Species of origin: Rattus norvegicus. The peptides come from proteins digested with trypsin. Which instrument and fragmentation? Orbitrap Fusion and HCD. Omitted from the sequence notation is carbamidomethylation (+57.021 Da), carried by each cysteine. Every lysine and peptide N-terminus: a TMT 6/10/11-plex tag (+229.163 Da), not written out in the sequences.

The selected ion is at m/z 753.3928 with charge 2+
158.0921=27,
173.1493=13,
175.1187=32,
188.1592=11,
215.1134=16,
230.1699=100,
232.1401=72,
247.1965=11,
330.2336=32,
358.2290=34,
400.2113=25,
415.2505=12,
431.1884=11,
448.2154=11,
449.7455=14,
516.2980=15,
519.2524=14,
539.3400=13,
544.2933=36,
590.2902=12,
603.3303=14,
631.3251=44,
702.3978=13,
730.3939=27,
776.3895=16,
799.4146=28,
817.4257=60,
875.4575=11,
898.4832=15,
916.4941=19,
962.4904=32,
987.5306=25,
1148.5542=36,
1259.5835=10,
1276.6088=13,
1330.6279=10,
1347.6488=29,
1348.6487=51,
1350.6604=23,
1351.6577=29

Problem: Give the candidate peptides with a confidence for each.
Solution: QGESVSVAASEGR
P(correct): 99%

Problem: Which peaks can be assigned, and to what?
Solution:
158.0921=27 y_1-NH3,
173.1493=13 ?,
175.1187=32 y_1,
188.1592=11 ?,
215.1134=16 y_2-NH3,
230.1699=100 intact tag,
232.1401=72 y_2,
247.1965=11 ?,
330.2336=32 a_1,
358.2290=34 b_1,
400.2113=25 ?,
415.2505=12 b_2,
431.1884=11 y_4-NH3,
448.2154=11 y_4,
449.7455=14 ?,
516.2980=15 a_3,
519.2524=14 y_5,
539.3400=13 ?,
544.2933=36 b_3,
590.2902=12 y_6,
603.3303=14 a_4,
631.3251=44 b_4,
702.3978=13 a_5,
730.3939=27 b_5,
776.3895=16 y_8,
799.4146=28 b_6-H2O,
817.4257=60 b_6,
875.4575=11 y_9,
898.4832=15 b_7-H2O,
916.4941=19 b_7,
962.4904=32 y_10,
987.5306=25 b_8,
1148.5542=36 y_12,
1259.5835=10 ?,
1276.6088=13 ?,
1330.6279=10 ?,
1347.6488=29 ?,
1348.6487=51 ?,
1350.6604=23 ?,
1351.6577=29 ?